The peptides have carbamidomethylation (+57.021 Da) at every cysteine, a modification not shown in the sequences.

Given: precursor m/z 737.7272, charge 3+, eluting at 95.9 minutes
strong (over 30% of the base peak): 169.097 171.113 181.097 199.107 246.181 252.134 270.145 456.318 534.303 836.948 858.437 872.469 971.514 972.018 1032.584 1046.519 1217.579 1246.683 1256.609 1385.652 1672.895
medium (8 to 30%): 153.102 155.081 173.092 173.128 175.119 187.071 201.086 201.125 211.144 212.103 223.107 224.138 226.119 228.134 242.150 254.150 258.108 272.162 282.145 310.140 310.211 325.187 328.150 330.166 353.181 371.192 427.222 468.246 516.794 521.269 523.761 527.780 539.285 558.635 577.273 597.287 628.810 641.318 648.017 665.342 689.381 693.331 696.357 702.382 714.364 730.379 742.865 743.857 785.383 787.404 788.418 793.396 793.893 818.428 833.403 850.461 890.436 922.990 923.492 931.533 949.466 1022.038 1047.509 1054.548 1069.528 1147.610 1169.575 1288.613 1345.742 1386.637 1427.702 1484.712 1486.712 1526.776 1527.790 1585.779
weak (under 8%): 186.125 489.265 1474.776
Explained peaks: b2 at 169.097 | a3 at 242.150 | y2 at 246.181 | b3-H2O at 252.134 | b3 at 270.145 | internal-PTE-H2O at 310.140 | internal-PLV at 310.211 | internal-PTE at 328.150 | internal-TEV at 330.166 | internal-TPTA at 371.192 | y4 at 456.318 | b5 at 468.246 | y9²⁺ at 516.794 | b6-H2O at 521.269 | b6 at 539.285 | internal-PTAPTE at 597.287 | internal-PTEVVD at 641.318 | y18³⁺ at 648.017 | y14²⁺ at 788.418 | y15²⁺ at 836.948 | y16²⁺ at 872.469 | y17²⁺ at 922.990 | y17²⁺+i at 923.492 | y8 at 931.533 | y18²⁺ at 971.514 | y18²⁺+i at 972.018 | y19²⁺ at 1022.038 | y9 at 1032.584 | y10 at 1147.610 | y11 at 1246.683 | y12 at 1345.742 | y13 at 1474.776 | b15 at 1484.712 | y15 at 1672.895
Ranked matches: {"APTPTAPTEVVDTGFRDPLVK": "99%"}
Modifications: none
Formula: C99H159N25O32
Error: +0.7 ppm
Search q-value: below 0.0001
Protein: DUF3318 domain-containing protein (Rmet_2657, Q1LJZ4)
Precursor neutral mass: 2210.160 Da

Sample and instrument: Sample organism: Cupriavidus metallidurans CH34. Recorded for this sample: medium: Tris-buffered mineral salt medium with sodium gluconate. The peptides come from proteins digested with trypsin. Recorded with HCD fragmentation (instrument: Orbitrap Exploris 480).